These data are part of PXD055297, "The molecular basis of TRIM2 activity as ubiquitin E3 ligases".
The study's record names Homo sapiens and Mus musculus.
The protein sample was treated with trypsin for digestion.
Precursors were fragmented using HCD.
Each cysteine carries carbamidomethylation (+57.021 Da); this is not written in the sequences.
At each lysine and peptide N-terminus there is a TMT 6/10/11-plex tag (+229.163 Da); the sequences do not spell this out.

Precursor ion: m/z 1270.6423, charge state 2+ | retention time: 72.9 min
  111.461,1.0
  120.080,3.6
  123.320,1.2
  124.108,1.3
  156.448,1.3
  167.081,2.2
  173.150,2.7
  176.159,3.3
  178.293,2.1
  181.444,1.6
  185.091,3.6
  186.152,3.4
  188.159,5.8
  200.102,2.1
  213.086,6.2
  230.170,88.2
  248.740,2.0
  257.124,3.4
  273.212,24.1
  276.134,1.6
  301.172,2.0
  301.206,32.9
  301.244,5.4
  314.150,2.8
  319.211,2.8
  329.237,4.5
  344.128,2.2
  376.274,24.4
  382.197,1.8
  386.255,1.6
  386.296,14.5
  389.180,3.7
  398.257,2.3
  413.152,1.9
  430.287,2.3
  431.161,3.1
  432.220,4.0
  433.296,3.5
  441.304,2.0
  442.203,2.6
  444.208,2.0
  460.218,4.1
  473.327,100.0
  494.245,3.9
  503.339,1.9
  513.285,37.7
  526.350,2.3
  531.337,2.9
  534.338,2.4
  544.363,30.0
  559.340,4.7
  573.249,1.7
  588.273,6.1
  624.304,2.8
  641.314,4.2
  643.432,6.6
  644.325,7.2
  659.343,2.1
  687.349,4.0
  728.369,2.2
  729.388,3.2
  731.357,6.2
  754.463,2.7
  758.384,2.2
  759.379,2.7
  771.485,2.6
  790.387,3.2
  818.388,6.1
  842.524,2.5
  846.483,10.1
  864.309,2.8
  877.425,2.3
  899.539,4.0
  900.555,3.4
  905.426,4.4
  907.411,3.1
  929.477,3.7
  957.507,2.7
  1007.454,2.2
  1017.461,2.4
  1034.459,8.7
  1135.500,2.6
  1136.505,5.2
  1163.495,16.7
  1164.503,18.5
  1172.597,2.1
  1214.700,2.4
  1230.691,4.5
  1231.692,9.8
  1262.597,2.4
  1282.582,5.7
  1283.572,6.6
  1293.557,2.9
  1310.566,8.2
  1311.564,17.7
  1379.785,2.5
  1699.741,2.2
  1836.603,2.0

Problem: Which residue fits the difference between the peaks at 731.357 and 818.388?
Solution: The observed gap, 87.031, agrees with the residue mass of serine (S), 87.032.

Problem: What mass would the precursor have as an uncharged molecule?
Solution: Multiplying (m/z − 1.00728) by 2 gives a neutral mass of 2539.270 Da.

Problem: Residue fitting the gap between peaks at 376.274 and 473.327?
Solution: The residue mass of proline (P) is 97.053, which matches the gap of 97.053.

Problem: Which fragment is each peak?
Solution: 120.080 Imm-F, 167.081 internal PS-H2O, 185.091 internal PS, 200.102 internal AQ, 213.086 internal PD, 230.170 tag ion, 257.124 internal GAQ, 273.212 a1, 276.134 internal FGA, 301.206 b1, 344.128 internal PDM, 376.274 y1, 389.180 internal PSFG, 398.257 b2, 431.161 internal PDMS, 460.218 internal PSFGA, 473.327 y2, 513.285 b3, 526.350 y3-H2O, 544.363 y3, 588.273 internal PSFGAQ, 643.432 y4, 644.325 b4, 731.357 b5, 754.463 y5-NH3, 771.485 y5, 818.388 b6, 842.524 y6, 877.425 a7, 899.539 y7, 905.426 b7, 1034.459 b8, 1163.495 b9, 1164.503 b9 iso1, 1230.691 y10, 1282.582 a10, 1310.566 b10

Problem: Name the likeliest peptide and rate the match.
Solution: APDMSSSEEFPSFGAQVAPK - 0.99

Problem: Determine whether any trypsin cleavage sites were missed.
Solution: No missed sites.